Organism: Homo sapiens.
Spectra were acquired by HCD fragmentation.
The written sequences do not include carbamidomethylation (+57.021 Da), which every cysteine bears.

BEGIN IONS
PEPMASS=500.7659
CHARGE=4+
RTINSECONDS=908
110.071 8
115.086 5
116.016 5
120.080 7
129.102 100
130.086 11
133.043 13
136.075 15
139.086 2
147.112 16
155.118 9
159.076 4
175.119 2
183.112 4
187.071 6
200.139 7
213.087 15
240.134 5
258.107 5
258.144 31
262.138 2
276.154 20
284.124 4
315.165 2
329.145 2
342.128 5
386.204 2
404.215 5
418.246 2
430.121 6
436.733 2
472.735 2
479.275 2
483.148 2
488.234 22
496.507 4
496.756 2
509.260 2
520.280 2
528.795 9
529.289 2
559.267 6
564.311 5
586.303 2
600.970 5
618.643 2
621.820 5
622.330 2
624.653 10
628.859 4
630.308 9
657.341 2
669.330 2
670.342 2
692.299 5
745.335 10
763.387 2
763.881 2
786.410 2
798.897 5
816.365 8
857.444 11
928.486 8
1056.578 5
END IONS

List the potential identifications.
KAAGSRDVSLAKADAAPDEK
Assignment confidence: high, 99%

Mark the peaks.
[(147.112, "y1"), (276.154, "y2"), (488.234, "y4"), (559.267, "y5"), (630.308, "y6"), (745.335, "y7"), (816.365, "y8"), (472.735, "y9(2+)"), (600.970, "y18(3+)"), (624.653, "y19(3+)"), (200.139, "b2"), (436.733, "b9(2+)"), (1056.578, "b11"), (528.795, "b11(2+)"), (618.643, "b19(3+)"), (129.102, "y1-H2O"), (130.086, "y1-NH3"), (258.144, "y2-H2O"), (183.112, "b2-NH3"), (669.330, "b7-NH3"), (520.280, "b11-NH3(2+)"), (496.507, "p-NH3(4+)"), (240.134, "AAP internal"), (258.107, "ADA internal"), (284.124, "APD internal"), (315.165, "KAD internal"), (329.145, "ADAA internal"), (342.128, "PDE internal"), (386.204, "AKAD internal"), (496.756, "p-NH3(4+) iso1")]

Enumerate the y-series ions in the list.
y1, y2, y4, y5, y6, y7, y8, y9, y18 and y19.

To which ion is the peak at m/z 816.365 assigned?
m/z 816.365 = y8; the last 8 residues (ADAAPDEK), charge 1+.

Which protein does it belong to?
Polymeric immunoglobulin receptor (PIGR, P01833), residues 566 to 585.

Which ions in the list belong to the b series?
b2, b9, b11 and b19.